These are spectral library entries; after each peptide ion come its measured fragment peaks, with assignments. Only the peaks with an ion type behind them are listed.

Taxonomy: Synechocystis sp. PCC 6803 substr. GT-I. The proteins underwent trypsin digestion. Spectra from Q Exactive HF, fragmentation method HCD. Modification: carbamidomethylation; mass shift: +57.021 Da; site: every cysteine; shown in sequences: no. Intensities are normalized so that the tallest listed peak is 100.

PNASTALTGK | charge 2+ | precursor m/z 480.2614
70.07 100 imm P
84.08 2 imm K-17
86.10 4 imm L/I
129.10 4 y(1)-18
147.11 8 y(1)
184.11 5 a(2)
195.08 3 b(2)-17
204.13 13 y(2)
212.10 42 b(2)
283.14 14 b(3)
305.18 23 y(3)
418.27 5 y(4)
471.75 4 precursor-17^2
489.30 5 y(5)
542.26 3 b(6)
590.35 10 y(6)
677.38 14 y(7)
748.42 18 y(8)
845.44 2 y(9)-17
862.46 18 y(9)
Certainty: 99%